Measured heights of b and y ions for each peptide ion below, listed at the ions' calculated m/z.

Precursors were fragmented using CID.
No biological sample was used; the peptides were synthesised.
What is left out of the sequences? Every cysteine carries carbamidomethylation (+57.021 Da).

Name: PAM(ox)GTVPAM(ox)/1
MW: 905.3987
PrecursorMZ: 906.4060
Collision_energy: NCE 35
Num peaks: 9
316.1326 5 b3
334.1431 14 y3
373.1540 9 b4
433.2115 1 y4
474.2017 9 b5
573.2701 100 b6
670.3229 2 b7
738.3161 8 y7
741.3600 25 b8

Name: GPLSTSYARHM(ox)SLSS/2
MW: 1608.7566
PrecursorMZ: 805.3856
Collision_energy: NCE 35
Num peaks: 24
355.1976 3 b4
540.2334 7 y5
543.2773 3 b6
577.7666 17 y10++
609.2902 37 b11++
628.2904 7 y11++
652.8062 40 b12++
671.8065 20 y12++
677.2923 60 y6
706.3406 3 b7
709.3483 93 b13++
728.3484 7 y13++
752.8643 100 b14++
776.8749 7 y14++
777.3777 10 b8
833.3934 17 y7
904.4305 23 y8
933.4789 33 b9
1067.4939 20 y9
1070.5377 27 b10
1154.5259 23 y10
1217.5731 7 b11
1255.5736 13 y11
1342.6056 10 y12

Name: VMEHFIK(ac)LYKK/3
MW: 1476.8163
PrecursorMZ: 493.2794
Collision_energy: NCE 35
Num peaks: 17
231.1162 5 b2
249.1125 1 b4++
361.2340 2 y5++
417.7760 1 y6++
438.2711 4 y3
464.2415 4 b7++
551.3552 9 y4
559.8397 11 y8++
624.3610 100 y9++
644.2861 1 b5
689.8812 80 y10++
721.4607 5 y5
757.3702 2 b6
834.5447 2 y6
927.4757 2 b7
981.6132 2 y7
1203.6230 1 b9

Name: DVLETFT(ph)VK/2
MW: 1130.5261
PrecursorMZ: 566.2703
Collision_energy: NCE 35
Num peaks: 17
215.1026 39 b2
246.1812 5 y2
328.1867 20 b3
338.1593 3 y5++
402.6806 1 y6++
427.1952 26 y3
457.2293 23 b4
459.2226 42 y7++
508.7568 18 y8++
558.2770 75 b5
574.2637 8 y4
675.3113 46 y5
705.3454 16 b6
804.3539 44 y6
886.3594 2 b7
917.4380 100 y7
985.4278 5 b8

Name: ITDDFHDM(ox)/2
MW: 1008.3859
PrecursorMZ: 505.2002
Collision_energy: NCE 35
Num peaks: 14
215.1390 25 b2
281.0802 2 y2
330.1660 2 b3
398.1343 1 y6++
418.1391 5 y3
445.1929 7 b4
448.6582 16 y7++
565.2075 12 y4
592.2613 2 b5
680.2344 10 y5
729.3203 3 b6
795.2614 100 y6
844.3472 3 b7
896.3091 32 y7

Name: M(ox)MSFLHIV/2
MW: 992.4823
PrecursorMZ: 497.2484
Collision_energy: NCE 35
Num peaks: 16
231.1703 10 y2
279.0832 49 b2
358.2105 2 y6++
366.1152 20 b3
368.2292 26 y3
382.1669 40 b6++
423.7307 1 y7++
438.7090 100 b7++
481.3133 19 y4
513.1836 3 b4
626.2676 6 b5
628.3817 35 y5
715.4138 99 y6
763.3266 27 b6
846.4542 6 y7
876.4106 6 b7

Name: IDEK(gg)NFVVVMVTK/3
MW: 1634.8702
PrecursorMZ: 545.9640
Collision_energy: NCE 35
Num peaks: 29
229.1183 4 b2
248.1605 2 y2
289.1725 1 y5++
338.7068 11 y6++
347.2289 4 y3
357.6745 1 b5++
358.1609 6 b3
388.2409 6 y7++
431.2087 19 b6++
461.7751 3 y8++
478.2694 14 y4
480.7429 48 b7++
518.7966 3 y9++
530.2771 28 b8++
577.3378 34 y5
579.8113 7 b9++
600.2988 3 b4
639.8655 3 y10++
645.3315 5 b10++
676.4062 100 y6
694.8658 5 b11++
704.3868 10 y11++
714.3417 4 b5
745.3896 4 b12++
761.9003 6 y12++
775.4746 17 y7
861.4101 10 b6
960.4785 7 b7
1059.5469 1 b8

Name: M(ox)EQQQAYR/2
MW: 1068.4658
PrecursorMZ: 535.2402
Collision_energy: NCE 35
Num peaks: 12
175.1190 40 y1
277.0853 38 b2
333.1719 4 y5++
338.1823 77 y2
397.2012 6 y6++
405.1439 48 b3
409.2194 100 y3
661.2610 38 b5
665.3365 96 y5
732.2981 8 b6
793.3951 92 y6
895.3615 29 b7

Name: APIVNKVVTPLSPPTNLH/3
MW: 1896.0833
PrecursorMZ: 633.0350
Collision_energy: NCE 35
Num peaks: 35
282.1812 3 b3
291.1557 2 y5++
312.1974 1 b6++
339.6821 36 y6++
381.2496 5 b4
383.2037 14 y3
411.2658 3 b8++
439.7402 1 y8++
461.7896 11 b9++
484.2514 2 y4
488.2665 66 y9++
495.2926 5 b5
510.3160 8 b10++
538.7904 19 y10++
566.8581 38 b11++
581.3042 19 y5
588.3246 4 y11++
610.3741 71 b12++
623.3875 2 b6
658.9005 4 b13++
678.3569 100 y6
701.9062 2 y13++
722.4559 4 b7
758.9277 11 y14++
765.3890 57 y7
808.4620 17 y15++
821.5244 20 b8
865.0040 15 y16++
871.5142 6 b17++
878.4730 7 y8
922.5720 55 b9
975.5258 20 y9
1076.5735 2 y10
1132.7089 6 b11
1219.7408 11 b12

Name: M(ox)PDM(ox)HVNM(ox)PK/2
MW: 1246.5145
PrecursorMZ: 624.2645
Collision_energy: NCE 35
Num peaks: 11
244.1656 29 y2
245.0954 14 b2
444.7069 29 y7++
502.6854 100 b8++
505.2439 29 y4
551.2117 43 b9++
604.3123 43 y5
741.3712 29 y6
743.2851 14 b6
888.4066 29 y7
1004.3635 14 b8

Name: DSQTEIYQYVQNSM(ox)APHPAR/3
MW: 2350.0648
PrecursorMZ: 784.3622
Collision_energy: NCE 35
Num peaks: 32
289.1639 3 y5++
324.6824 2 y6++
331.1248 2 b3
343.2088 5 y3
398.2001 2 y7++
432.1725 8 b4
441.7162 3 y8++
480.2677 2 y4
498.7376 5 y9++
561.2151 9 b5
562.7669 7 y10++
577.3205 4 y5
612.3011 9 y11++
648.3576 1 y6
674.2991 13 b6
693.8328 13 y12++
757.8621 19 y13++
837.3625 4 b7
839.3937 100 y14++
882.4250 2 y8
895.9358 100 y15++
960.4571 70 y16++
965.4211 4 b8
996.4680 5 y9
1004.9389 3 b17++
1010.9809 99 y17++
1053.4653 2 b18++
1075.0103 12 y18++
1088.9839 9 b19++
1124.5266 3 y10
1128.4844 2 b9
1227.5529 1 b10

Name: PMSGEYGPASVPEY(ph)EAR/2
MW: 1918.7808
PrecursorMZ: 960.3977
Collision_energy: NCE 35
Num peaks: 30
316.1326 1 b3
373.1540 2 b4
375.1987 1 y3
502.1966 7 b5
618.2283 5 y4
628.2714 2 y11++
665.2599 12 b6
709.8030 3 y12++
722.2814 5 b7
747.2709 2 y5
774.3243 2 y13++
802.8351 2 y14++
819.3342 2 b8
844.3237 100 y6
846.3511 5 y15++
890.3713 12 b9
911.8713 5 y16++
943.3921 26 y7
977.4033 5 b10
1030.4241 18 y8
1076.4717 21 b11
1101.4612 5 y9
1198.5140 26 y10
1255.5354 36 y11
1302.5671 4 b13
1418.5988 21 y12
1604.6628 3 y14
1674.6393 2 b15
1691.6948 2 y15
1745.6764 2 b16

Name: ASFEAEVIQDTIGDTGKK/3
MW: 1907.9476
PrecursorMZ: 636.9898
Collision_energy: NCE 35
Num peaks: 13
433.2769 2 y4
435.1874 5 b4
467.7456 1 y9++
506.2245 3 b5
531.7749 3 y10++
588.3170 5 y11++
605.3253 3 y6
702.3724 14 y13++
734.3356 1 b7
737.8910 70 y14++
802.4123 58 y15++
875.9465 100 y16++
919.4625 12 y17++